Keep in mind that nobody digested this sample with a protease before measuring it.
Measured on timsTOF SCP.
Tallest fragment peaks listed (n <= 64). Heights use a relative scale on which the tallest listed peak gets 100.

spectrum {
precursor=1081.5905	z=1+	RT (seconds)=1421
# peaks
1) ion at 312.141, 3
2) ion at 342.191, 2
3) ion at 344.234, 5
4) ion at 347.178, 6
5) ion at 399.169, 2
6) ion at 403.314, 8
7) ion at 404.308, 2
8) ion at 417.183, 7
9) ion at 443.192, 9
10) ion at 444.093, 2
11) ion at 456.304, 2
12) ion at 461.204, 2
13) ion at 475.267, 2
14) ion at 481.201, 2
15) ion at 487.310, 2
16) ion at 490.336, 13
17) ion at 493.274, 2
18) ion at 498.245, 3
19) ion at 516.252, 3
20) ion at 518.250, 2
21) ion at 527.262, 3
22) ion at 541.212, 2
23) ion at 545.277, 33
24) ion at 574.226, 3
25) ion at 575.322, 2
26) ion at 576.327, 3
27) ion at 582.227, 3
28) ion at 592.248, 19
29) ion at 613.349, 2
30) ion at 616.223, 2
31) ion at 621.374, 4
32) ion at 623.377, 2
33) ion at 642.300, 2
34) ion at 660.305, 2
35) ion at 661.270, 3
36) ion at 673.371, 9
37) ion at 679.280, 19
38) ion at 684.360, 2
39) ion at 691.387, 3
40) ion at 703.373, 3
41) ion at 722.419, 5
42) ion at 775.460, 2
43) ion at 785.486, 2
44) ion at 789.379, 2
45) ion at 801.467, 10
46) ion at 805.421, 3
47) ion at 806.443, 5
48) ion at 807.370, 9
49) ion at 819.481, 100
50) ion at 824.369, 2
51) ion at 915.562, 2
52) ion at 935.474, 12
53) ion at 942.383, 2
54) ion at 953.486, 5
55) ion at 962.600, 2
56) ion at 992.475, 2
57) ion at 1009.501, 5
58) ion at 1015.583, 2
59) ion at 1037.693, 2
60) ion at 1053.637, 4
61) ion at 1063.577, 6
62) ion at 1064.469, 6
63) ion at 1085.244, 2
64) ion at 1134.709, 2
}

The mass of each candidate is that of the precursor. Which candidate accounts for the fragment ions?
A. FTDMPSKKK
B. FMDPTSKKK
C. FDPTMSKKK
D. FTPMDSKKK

Selected: C, FDPTMSKKK. The matched b and y ions number 6 for A, 6 for B, 10 for C and 6 for D.

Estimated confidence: 0.99
Ions assigned: 819.481 is y_7; 545.277 is int(PTMSK); 679.280 is b_6; 592.248 is b_5; 490.336 is y_4; 935.474 is b_8; 801.467 is y_7-H2O; 807.370 is b_7; 443.192 is b_4-H2O; 673.371 is int(PTMSKK); 403.314 is y_3; 417.183 is int(PTMS); 347.178 is int(MSK); 1063.577 is precursor-H2O; 722.419 is y_6; 344.234 is int(SKK); 621.374 is y_5; 574.226 is b_5-H2O; 661.270 is b_6-H2O; 461.204 is b_4; 475.267 is int(MSKK); 789.379 is b_7-H2O